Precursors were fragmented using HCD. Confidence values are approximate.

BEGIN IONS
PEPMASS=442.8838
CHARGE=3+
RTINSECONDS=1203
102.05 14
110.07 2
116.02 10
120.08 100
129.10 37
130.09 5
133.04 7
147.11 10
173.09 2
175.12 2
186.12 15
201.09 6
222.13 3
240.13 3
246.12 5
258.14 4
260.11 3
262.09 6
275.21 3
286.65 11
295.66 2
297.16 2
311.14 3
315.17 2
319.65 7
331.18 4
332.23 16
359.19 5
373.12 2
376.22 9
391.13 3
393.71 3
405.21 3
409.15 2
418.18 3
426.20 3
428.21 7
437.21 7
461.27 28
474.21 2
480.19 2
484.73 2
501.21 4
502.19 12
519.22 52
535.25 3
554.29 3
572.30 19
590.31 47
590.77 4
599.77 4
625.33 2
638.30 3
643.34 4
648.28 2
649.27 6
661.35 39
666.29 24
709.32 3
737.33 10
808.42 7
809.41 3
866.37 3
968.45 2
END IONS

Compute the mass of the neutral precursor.
In daltons, 1325.630, from (m/z − 1.00728) × 3.

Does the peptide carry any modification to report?
Yes. To report: carbamidomethylation on C4.

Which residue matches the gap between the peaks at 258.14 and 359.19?
gap=101.05; residue=threonine (T); residue mass=101.05

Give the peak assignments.
y1 +K at 147.11, y2 +K at 275.21, y3 +G at 332.23, y4 +E at 461.27, y5 +E at 590.31, y5(2+) at 295.66, y6 +A at 661.35, y6(2+) at 331.18, y7 +F at 808.42, y8 +C(cam) at 968.45, y8(2+) at 484.73, y9(2+) +T at 535.25, y10(2+) +E at 599.77, b2 +KE at 258.14, b3 +T at 359.19, b4 +C(cam) at 519.22, b4(2+) at 260.11, b5 +F at 666.29, b6 +A at 737.33, b7 +E at 866.37, b10(2+) +EGK at 590.77, y1-H2O at 129.10, y1-NH3 at 130.09, y4-H2O(2+) at 222.13, y5-H2O at 572.30, y5-H2O(2+) at 286.65, y6-H2O at 643.34, b2-H2O at 240.13, b4-H2O at 501.21, b4-NH3 at 502.19, b5-H2O at 648.28, b5-NH3 at 649.27, a5 at 638.30, p-NH3(3+) at 437.21, int(AE-CO) at 173.09, int(GK) at 186.12, int(AE) at 201.09, int(TC(cam)) at 262.09, int(EGK) at 315.17, int(ETC(cam)-H2O) at 373.12, int(ETC(cam)) at 391.13, int(TC(cam)F) at 409.15, int(TC(cam)FA) at 480.19, immonium E at 102.05, immonium F at 120.08, immonium C(cam) at 133.04

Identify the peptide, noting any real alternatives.
KETC(cam)FAEEGKK
Probability: 99%

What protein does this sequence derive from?
Albumin (ALB, P02768), residues 588 to 598.

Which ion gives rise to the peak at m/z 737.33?
The peak at m/z 737.33 is the ion b6, which here means the first 6 residues (KETCFA), charge 1+.

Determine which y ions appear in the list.
y1, y2, y3, y4, y5, y6, y7, y8, y9 and y10.